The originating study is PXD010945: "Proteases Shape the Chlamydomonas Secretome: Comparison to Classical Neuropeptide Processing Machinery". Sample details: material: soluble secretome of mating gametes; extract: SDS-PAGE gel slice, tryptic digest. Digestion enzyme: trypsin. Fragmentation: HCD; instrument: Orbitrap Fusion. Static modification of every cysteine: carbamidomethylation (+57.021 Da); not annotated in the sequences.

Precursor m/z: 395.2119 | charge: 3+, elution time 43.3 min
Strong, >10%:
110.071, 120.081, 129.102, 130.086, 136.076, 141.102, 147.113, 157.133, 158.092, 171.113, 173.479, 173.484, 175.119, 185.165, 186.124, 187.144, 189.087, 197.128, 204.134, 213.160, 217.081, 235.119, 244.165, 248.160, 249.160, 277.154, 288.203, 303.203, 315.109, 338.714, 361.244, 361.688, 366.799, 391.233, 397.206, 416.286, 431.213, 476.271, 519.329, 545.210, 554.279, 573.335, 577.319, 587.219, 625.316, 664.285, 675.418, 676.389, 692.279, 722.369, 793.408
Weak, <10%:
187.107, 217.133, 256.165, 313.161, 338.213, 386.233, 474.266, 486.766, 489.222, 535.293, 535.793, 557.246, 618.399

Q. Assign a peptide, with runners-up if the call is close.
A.
#1 NPHQSGFLVGK: confident

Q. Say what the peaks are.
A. {"immonium H": 110.071, "immonium F": 120.081, "y1-H2O": 129.102, "y1-NH3": 130.086, "y1": 147.113, "y2-H2O": 186.124, "y2-NH3": 187.107, "y2": 204.134, "y3": 303.203, "y4": 416.286, "y9++": 486.766, "y10++": 535.293, "y10++ M+1": 535.793}

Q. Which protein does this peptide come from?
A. Glutathione S-transferase (CHLRE_02g142200v5, A0A2K3E438), residues 163 to 173.

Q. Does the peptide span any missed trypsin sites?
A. None present.